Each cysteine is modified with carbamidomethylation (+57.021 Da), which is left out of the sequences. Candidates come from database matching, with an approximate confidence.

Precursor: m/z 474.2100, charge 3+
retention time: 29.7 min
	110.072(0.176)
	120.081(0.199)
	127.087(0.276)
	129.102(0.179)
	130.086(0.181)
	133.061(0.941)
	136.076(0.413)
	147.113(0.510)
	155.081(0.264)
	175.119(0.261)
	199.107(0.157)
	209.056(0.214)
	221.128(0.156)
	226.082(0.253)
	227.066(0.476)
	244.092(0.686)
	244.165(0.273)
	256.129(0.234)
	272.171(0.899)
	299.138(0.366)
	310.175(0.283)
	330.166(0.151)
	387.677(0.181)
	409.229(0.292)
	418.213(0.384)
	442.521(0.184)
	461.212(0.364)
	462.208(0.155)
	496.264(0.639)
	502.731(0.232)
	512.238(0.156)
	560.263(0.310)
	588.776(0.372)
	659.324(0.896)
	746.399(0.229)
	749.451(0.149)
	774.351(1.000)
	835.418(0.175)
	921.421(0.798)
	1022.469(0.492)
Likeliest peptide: DQGPTFDYSHPR via the M+1 peak, 0.85; else something unlisted, 0.15
Chemical formula: C62H86N18O21 | Monoisotopic mass: 1418.6215 Da | Explained intensity: 69% | Bond coverage: 10 of 11 | From protein: Beta-1,4-galactosyltransferase 3 (B4GALT3, O60512) | Protein positions: 41-52 | Protein's organism: Homo sapiens | Measured neutral mass: 1419.608 Da (M+1 peak)
Annotation: 110.072 [H immonium], 120.081 [F immonium], 127.087 [int GP-CO], 136.076 [Y immonium], 155.081 [int GP], 175.119 [y1], 199.107 [int PT], 226.082 [b2-H2O], 227.066 [b2-NH3], 244.092 [b2], 256.129 [int GPT], 272.171 [y2], 330.166 [y5^2+], 387.677 [y6^2+], 409.229 [y3], 461.212 [y7^2+], 496.264 [y4], 502.731 [y8-H2O^2+], 560.263 [y9^2+], 588.776 [y10^2+], 659.324 [y5], 774.351 [y6], 921.421 [y7], 1022.469 [y8]

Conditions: The material is from Homo sapiens. The peptides result from digestion with trypsin. Fragmentation mode: HCD.